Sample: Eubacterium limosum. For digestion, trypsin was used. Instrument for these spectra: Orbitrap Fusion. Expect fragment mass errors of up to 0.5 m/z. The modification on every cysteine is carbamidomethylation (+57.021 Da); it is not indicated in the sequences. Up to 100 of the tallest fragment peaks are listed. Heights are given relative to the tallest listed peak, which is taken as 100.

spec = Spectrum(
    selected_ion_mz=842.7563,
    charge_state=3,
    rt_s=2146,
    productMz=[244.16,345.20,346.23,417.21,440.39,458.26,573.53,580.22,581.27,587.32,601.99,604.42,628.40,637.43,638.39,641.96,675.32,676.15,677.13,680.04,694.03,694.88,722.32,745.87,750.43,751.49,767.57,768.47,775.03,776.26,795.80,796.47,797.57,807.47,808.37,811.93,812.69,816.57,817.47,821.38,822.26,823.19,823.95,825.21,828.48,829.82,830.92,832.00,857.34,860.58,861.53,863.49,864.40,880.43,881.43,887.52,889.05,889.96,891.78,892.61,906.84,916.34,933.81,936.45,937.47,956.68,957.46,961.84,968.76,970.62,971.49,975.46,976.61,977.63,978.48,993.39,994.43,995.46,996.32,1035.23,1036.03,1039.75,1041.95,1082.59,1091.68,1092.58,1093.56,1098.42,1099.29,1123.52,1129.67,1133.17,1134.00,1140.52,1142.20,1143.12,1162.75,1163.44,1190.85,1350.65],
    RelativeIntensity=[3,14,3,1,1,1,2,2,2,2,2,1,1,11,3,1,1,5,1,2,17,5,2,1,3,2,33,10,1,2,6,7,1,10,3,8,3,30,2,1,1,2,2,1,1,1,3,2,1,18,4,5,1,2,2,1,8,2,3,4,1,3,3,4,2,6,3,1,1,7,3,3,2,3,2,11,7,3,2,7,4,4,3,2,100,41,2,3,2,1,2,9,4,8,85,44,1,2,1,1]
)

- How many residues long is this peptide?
  The peptide is 22 residues long.

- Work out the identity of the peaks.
  244.16: y2, 345.20: y3, 587.32: y5, 750.43: y6, 807.47: y7, 936.45: y8, 993.39: y9, 1140.52: y10, 637.43: b11 2+, 694.03: b12 2+, 767.57: b13 2+, 795.80: b14 2+, 860.58: b15 2+, 889.05: b16 2+, 1035.23: b18 2+, 1091.68: b19 2+, 1142.20: b20 2+, 975.46: y9-H2O, 1133.17: b20-H2O 2+, 751.49: y6 M+1, 808.37: y7 M+1, 937.47: y8 M+1, 994.43: y9 M+1

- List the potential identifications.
  HIHLSQEDLEALFGEGYELTPK [0.99]

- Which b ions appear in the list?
  b11, b12, b13, b14, b15, b16, b18, b19 and b20.

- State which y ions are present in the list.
  y2, y3, y5, y6, y7, y8, y9 and y10.

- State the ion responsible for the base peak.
  m/z 1091.68 is due to b19 2+, that is, the first 19 residues (HIHLSQEDLEALFGEGYEL), charge 2+.

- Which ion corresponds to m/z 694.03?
  m/z 694.03 is b12 2+: the first 12 residues (HIHLSQEDLEAL), charge 2+.